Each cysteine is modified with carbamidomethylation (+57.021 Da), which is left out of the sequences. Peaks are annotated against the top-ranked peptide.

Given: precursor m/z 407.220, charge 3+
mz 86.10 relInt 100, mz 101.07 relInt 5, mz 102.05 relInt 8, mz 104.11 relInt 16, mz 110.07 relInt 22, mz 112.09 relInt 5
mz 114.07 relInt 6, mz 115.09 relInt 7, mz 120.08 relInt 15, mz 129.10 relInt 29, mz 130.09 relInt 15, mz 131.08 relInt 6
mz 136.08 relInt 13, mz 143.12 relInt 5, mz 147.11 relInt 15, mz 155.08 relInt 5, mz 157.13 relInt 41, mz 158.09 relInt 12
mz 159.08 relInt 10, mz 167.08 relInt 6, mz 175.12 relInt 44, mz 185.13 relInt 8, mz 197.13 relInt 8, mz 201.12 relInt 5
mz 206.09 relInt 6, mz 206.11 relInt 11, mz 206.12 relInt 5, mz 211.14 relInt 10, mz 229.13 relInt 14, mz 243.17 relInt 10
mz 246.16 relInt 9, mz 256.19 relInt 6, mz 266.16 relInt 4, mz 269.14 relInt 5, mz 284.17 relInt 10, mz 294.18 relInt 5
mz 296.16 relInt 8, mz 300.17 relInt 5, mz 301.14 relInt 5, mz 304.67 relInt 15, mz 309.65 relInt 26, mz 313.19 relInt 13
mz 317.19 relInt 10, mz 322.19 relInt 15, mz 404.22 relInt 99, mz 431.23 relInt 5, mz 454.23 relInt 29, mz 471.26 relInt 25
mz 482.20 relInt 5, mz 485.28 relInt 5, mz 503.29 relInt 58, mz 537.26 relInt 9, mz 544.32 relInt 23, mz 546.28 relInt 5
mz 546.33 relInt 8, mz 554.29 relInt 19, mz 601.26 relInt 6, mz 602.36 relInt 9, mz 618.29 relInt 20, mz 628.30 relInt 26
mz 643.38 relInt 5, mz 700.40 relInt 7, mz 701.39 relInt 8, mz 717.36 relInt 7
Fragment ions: 86.10 [immonium L/I]; 404.22 [y(4)]; 503.29 [y(5)]; 175.12 [y(1)]; 454.23 [b(4)-NH3]; 309.65 [b(5)(2+)]; 471.26 [b(4)]; 618.29 [b(5)]; 554.29 [b(5)-CH4SO]; 229.13 [y(2)-NH3]; 158.09 [y(1)-NH3]; 159.08 [internal-SA]; 317.19 [y(3)]; 602.36 [y(6)]; 246.16 [y(2)]; 717.36 [b(6)]; 131.08 [internal-SA-CO]; 601.26 [b(5)-NH3]; 300.17 [y(3)-NH3]; 112.09 [immonium R-NH3]; 485.28 [y(5)-H2O]; 546.28 [y(10)(2+)]; 301.14 [b(5)-NH3(2+)]
Putative peptide: KDLNM[+15.9949]VVSAAR
How sure: near certain
Modifications: oxidation on M5 | Chemical formula: C50H90N16O17S | Theoretical neutral mass: 1218.6391 Da | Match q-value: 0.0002 | Precursor neutral mass: 1218.638 Da | Order not fixed by the main ion series: D2-N4

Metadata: The specimen is from Mus musculus. Experimental condition: genotype: wild type; treatment: anti-MCCA antibody pull-down. The enzyme used for digestion was trypsin. Recorded with HCD fragmentation (instrument: Q Exactive).